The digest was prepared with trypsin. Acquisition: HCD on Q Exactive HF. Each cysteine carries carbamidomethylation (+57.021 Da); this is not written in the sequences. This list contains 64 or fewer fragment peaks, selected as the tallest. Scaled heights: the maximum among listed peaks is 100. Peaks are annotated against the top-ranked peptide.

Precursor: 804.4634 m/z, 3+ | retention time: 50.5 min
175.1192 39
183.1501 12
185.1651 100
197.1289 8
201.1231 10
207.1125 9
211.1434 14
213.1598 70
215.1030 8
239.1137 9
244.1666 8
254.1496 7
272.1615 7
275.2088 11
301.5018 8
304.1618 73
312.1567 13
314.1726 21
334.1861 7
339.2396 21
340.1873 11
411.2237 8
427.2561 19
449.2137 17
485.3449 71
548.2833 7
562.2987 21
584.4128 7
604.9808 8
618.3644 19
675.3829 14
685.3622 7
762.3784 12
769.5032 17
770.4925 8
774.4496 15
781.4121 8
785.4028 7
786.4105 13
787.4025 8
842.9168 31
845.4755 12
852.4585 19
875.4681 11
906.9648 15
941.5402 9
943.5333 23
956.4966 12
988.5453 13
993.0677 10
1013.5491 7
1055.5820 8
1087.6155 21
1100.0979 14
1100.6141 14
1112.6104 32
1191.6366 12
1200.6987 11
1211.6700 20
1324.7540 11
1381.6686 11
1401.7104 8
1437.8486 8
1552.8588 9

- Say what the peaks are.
  int. PL-CO at 183.1501 | a2 at 185.1651 | int. VP at 197.1289 | int. PL at 211.1434 | b2 at 213.1598 | int. VD at 215.1030 | y2 at 275.2088 | int. DVP at 312.1567 | int. VVD at 314.1726 | int. PVH at 334.1861 | int. PLK at 339.2396 | int. VDVP at 411.2237 | b4 at 427.2561 | int. PVHD at 449.2137 | y4 at 485.3449 | y11-NH3^2+ at 548.2833 | int. PVHDI at 562.2987 | y5 at 584.4128 | int. PVHDII at 675.3829 | y7 at 769.5032 | y16^2+ at 845.4755 | y9 at 941.5402 | y18^2+ at 943.5333 | y19^2+ at 993.0677 | y10 at 1055.5820 | b10 at 1087.6155 | y21^2+ at 1100.0979 | y11 at 1112.6104 | b11 at 1200.6987 | y12 at 1211.6700 | y13 at 1324.7540 | y14 at 1437.8486 | y15 at 1552.8588

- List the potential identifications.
  IVVDVPVHDIIVGNGDGQVPLKK
Reliability: very strong

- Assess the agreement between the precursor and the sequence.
  The m/z should be 804.4601 in theory, so the error is +4.1 ppm.

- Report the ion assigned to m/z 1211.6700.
  m/z 1211.6700 is due to y12, that is, the last 12 residues (VGNGDGQVPLKK), charge 1+.

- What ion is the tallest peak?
  The annotation at m/z 185.1651 is a2, which stands for the first 2 residues (IV), charge 1+, minus CO.

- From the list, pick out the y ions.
  y2, y4, y5, y7, y9, y10, y11, y12, y13, y14, y15, y16, y18, y19 and y21.